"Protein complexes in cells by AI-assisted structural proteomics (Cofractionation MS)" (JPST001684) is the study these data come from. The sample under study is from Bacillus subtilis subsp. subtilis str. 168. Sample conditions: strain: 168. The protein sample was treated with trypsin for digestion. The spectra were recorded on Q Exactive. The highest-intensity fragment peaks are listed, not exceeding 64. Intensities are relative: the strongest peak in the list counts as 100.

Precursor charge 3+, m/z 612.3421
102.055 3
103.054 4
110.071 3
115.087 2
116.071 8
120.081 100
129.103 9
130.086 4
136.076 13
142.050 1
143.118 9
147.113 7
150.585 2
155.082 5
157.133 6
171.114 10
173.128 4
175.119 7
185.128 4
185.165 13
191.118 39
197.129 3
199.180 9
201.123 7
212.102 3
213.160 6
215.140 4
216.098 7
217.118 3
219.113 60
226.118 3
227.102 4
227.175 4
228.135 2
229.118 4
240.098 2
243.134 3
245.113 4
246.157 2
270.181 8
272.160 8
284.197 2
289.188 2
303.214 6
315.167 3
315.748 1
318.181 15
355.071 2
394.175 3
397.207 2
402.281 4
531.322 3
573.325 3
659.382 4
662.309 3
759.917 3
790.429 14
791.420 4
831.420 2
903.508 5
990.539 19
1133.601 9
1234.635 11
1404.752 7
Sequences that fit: {"FAVLGLTE[Methyl]SLMQEVRK": "90%"}
Chemical formula: C82H139N21O24S; Theoretical neutral mass: 1834.0023 Da; Precursor mass error: +1.2 ppm; Cleavages seen: 13 of 15; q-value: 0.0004; Protein: Uncharacterized oxidoreductase YoxD (yoxD, P14802); Residues: 160-175; Observed mass: 1834.004 Da; Order not shown by the fragments: F1-A2, G5-L6
Peaks accounted for:
120.081: F immonium
219.113: b2+
191.118: a2+
990.539: y8+
318.181: b3+
790.429: y6+
185.165: int VL-CO
1234.635: y10+
171.114: int AV
143.118: int AV-CO
129.103: y1-H2O+
1133.601: y9+
270.181: int VLG
272.160: int GLT
1404.752: y12+
147.113: y1+
201.123: int SL
213.160: int VL
303.214: y2+
903.508: y7+
173.128: int SL-CO
659.382: y5+
402.281: y3+
215.140: int LT
229.118: int EV
227.102: int TE[Methyl]-H2O
245.113: int TE[Methyl]
130.086: y1-NH3+
217.118: int TE[Methyl]-CO
197.129: int LT-H2O
102.055: E immonium
531.322: y4+
284.197: int AVL